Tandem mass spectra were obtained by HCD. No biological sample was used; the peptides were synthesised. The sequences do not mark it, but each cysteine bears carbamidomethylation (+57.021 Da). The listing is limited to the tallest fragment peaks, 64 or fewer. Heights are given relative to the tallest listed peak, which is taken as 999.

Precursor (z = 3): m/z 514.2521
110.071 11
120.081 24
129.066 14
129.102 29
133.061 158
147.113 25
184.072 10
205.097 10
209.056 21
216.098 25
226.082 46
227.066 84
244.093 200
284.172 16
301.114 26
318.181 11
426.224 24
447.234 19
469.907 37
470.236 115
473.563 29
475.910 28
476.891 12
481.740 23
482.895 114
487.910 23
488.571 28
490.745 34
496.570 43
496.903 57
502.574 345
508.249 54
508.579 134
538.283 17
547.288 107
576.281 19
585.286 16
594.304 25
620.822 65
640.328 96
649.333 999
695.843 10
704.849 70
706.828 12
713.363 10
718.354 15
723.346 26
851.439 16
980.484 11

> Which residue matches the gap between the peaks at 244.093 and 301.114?
Peak-to-peak difference 57.021; matches glycine (G), residue mass 57.021.

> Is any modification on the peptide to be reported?
Negative.

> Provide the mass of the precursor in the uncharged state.
Taking the proton mass 1.00728 off the m/z and then multiplying by 3 gives 1539.734 Da.

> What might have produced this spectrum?
DQGFLEKEFYHK
Reliability: 99%

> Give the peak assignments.
147.113 is y1 | 284.172 is y2 | 447.234 is y3 | 594.304 is y4 | 723.346 is y5 | 851.439 is y6 | 426.224 is y6++ | 980.484 is y7 | 490.745 is y7++ | 547.288 is y8++ | 620.822 is y9++ | 649.333 is y10++ | 713.363 is y11++ | 475.910 is y11+++ | 244.093 is b2 | 301.114 is b3 | 129.102 is y1-H2O | 481.740 is y7-H2O++ | 538.283 is y8-H2O++ | 640.328 is y10-H2O++ | 704.849 is y11-NH3++ | 226.082 is b2-H2O | 227.066 is b2-NH3 | 216.098 is a2 | 508.249 is parent-H2O+++ | 508.579 is parent-NH3+++ | 205.097 is int. GF | 318.181 is int. GFL | 110.071 is imm(H) | 120.081 is imm(F)